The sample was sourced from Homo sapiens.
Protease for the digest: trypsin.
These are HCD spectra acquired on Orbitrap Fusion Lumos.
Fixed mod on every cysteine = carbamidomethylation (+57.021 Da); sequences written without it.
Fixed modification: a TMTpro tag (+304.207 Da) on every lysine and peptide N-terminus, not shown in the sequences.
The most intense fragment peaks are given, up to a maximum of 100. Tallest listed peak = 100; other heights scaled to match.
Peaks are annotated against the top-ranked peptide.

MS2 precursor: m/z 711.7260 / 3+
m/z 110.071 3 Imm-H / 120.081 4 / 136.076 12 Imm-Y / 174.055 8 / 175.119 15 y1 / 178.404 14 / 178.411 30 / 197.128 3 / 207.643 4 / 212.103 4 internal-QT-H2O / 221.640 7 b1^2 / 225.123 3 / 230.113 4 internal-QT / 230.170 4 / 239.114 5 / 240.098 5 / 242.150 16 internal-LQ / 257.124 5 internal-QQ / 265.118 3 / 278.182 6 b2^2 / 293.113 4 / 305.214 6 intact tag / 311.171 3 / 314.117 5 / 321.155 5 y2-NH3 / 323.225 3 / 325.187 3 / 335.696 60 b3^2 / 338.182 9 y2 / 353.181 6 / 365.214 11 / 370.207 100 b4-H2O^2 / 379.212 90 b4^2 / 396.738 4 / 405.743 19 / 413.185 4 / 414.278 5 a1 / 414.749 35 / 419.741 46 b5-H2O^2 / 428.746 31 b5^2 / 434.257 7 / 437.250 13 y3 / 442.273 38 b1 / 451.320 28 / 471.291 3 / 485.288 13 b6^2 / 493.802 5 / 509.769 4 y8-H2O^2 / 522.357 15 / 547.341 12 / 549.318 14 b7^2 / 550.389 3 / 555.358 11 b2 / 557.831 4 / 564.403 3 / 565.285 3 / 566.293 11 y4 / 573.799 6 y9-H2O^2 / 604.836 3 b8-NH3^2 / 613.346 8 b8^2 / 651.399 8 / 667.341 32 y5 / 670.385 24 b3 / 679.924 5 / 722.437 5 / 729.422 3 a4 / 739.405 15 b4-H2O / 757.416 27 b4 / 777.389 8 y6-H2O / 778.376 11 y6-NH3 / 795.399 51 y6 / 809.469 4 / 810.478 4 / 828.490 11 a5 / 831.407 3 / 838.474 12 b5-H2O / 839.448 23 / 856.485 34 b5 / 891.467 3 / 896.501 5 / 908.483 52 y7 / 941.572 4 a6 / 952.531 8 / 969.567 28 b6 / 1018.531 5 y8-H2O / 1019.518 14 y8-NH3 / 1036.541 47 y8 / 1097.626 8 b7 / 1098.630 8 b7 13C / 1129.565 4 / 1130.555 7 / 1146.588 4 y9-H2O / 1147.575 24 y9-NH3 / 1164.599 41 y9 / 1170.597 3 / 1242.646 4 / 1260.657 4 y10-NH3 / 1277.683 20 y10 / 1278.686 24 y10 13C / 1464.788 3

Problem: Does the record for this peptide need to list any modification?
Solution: None to report.

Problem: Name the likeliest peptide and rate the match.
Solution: HLDSVLQQLQTEVYR
Probability correct: 0.99
Other candidates: nothing close

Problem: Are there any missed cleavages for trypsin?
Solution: Count: 0.

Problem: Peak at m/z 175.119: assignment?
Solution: That peak, m/z 175.119, is y1: the last residue (R), charge 1+.

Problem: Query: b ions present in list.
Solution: b1, b2, b3, b4, b5, b6, b7 and b8.